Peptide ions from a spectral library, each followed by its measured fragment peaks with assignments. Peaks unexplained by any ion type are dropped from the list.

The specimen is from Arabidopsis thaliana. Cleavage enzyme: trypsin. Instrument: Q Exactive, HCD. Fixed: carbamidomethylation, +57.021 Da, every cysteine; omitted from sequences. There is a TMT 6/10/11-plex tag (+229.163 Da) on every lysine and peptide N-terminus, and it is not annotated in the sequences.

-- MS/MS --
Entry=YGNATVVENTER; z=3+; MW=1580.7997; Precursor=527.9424
       m/e  INTENSITY        ion
   112.087          6   imm R-17
   158.093          8      y1-17
   173.129          8 internal TV-28
   175.120         42         y1
   201.124         16 internal TV
   216.100          6 internal NT
   229.119          9 internal VE
   230.171         17    tag ion
   231.099          7 internal TE
   304.163          6         y2
   393.235         12         b1
   405.208         10         y3
   450.258         24         b2
   502.229         13      y4-17
   519.254         46         y4
   536.304         14         a3
   564.300        100         b3
   607.342         26         a4
   630.287         11      y5-18
   631.279          9  y5-18 13C
   635.338         61         b4
   648.297         72         y5
   708.388         16         a5
   718.374         69      b5-18
   736.386         59         b5
   747.366         95         y6
   807.464          9         a6
   835.458         19         b6
   846.435         34         y7
Match confidence: 90%

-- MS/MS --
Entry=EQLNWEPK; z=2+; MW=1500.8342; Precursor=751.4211
       m/e  INTENSITY        ion
   159.091          7      imm W
   230.169         72    tag ion
   331.215         11         a1
   359.210         23         b1
   376.274         18         y1
   459.274          7         a2
   473.326        100         y2
   487.269         33         b2
   572.359         12         a3
   584.357          9      y3-18
   600.348         19         b3
   601.361          5     b3 13C
   602.369         10         y3
   714.396         37         b4
   742.911         12 precursor-17^2
   788.445         10         y4
   872.480         13         a5
   883.455          5      b5-17
   900.474         19         b5
   902.494         12         y5
  1001.517          7         a6
  1012.484          6      b6-17
  1015.574          7         y6
  1029.516         33         b6
Match confidence: 99%

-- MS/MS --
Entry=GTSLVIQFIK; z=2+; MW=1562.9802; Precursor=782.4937
       m/e  INTENSITY        ion
   120.080         41      imm F
   230.169        100    tag ion
   376.273         65         y1
   475.275         11         b3
   489.355         14         y2
   588.350         17         b4
   687.425         31         b5
   928.566         12         b7
Match confidence: 99%

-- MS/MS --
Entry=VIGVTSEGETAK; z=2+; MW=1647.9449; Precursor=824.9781
       m/e  INTENSITY        ion
   230.169        100    tag ion
   301.242         38         a1
   329.237         62         b1
   376.273         26         y1
   414.330          5         a2
   442.321         24         b2
   447.311         14         y2
   499.342         27         b3
   548.360         14         y3
   570.414          8         a4
   598.409         16         b4
   699.456          9         b5
   734.423         14         y5
   816.467          9 precursor-17^2
   863.472          6         y6
   915.534          6         b7
   916.529          6     b7 13C
   950.492          8         y7
  1051.541         15         y8
  1207.632         11        y10
  1320.708         10        y11
Match confidence: 99%